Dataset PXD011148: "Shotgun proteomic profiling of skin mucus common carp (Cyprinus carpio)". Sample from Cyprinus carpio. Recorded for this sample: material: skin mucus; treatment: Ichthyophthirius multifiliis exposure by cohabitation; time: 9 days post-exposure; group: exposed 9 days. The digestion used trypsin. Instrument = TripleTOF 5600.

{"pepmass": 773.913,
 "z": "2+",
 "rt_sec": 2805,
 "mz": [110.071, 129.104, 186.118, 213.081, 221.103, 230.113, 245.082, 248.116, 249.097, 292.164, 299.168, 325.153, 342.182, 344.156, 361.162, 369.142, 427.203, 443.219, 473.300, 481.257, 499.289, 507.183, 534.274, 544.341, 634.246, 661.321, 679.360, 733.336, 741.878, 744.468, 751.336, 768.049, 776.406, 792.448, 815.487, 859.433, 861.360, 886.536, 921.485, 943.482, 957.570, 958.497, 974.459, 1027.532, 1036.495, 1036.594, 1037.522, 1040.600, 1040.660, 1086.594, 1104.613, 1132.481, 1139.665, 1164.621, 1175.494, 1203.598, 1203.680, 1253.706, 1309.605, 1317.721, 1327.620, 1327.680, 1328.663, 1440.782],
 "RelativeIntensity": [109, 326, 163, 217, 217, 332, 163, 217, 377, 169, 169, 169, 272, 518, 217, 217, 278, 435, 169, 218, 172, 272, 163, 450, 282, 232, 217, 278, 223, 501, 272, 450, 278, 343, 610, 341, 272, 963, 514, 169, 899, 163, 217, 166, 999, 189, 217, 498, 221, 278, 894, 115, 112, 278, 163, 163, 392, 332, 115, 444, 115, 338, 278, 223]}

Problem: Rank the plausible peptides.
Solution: TQNVM(+15.99)AAASIANIVK, firm

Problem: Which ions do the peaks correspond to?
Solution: {"y9": 886.536, "y10": 957.570, "y11": 1104.613, "y8": 815.487, "b3": 344.156, "y7": 744.468, "y5": 544.341, "y13": 1317.721, "b4": 443.219, "y12": 1203.680, "b2": 230.113, "y11-H2O": 1086.594, "int(IAN)": 299.168, "y4": 473.300}